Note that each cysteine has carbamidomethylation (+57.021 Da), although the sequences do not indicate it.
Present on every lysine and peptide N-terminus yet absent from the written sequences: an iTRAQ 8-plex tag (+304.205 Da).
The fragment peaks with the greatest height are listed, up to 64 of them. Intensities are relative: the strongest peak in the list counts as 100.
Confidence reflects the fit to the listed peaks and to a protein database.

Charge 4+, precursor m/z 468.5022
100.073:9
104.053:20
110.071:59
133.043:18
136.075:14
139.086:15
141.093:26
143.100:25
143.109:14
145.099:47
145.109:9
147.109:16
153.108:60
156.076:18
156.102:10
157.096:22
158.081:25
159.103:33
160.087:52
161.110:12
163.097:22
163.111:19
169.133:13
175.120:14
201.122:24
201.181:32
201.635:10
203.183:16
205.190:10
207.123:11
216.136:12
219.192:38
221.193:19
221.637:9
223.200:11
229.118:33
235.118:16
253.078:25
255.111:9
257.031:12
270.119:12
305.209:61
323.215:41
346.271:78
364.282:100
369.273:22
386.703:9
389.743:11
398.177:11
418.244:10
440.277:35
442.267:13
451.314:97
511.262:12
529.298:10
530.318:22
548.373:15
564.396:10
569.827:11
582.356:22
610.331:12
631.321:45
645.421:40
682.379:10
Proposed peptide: PAGMDDTPHPPK (low, 45%); alternatively none of these (low, 55%)
Precursor neutral mass: 1869.980 Da
Explained peaks:
100.073:9 ?
104.053:20 M immonium
110.071:59 H immonium
133.043:18 ?
136.075:14 ?
139.086:15 ?
141.093:26 ?
143.100:25 ?
143.109:14 ?
145.099:47 ?
145.109:9 ?
147.109:16 ?
153.108:60 ?
156.076:18 ?
156.102:10 ?
157.096:22 ?
158.081:25 ?
159.103:33 ?
160.087:52 ?
161.110:12 ?
163.097:22 ?
163.111:19 ?
169.133:13 ?
175.120:14 ?
201.122:24 ?
201.181:32 ?
201.635:10 ?
203.183:16 ?
205.190:10 ?
207.123:11 ?
216.136:12 ?
219.192:38 ?
221.193:19 ?
221.637:9 ?
223.200:11 ?
229.118:33 ?
235.118:16 ?
253.078:25 ?
255.111:9 ?
257.031:12 ?
270.119:12 ?
305.209:61 ?
323.215:41 y3^2
346.271:78 ?
364.282:100 ?
369.273:22 ?
386.703:9 ?
389.743:11 ?
398.177:11 ?
418.244:10 ?
440.277:35 y5^2
442.267:13 ?
451.314:97 y1
511.262:12 ?
529.298:10 ?
530.318:22 b3
548.373:15 y2
564.396:10 ?
569.827:11 ?
582.356:22 ?
610.331:12 ?
631.321:45 ?
645.421:40 y3
682.379:10 ?

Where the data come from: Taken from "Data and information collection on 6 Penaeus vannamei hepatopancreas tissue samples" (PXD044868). The sample comes from Penaeus vannamei. The protease here was trypsin. Acquisition instrument: Q Exactive HF.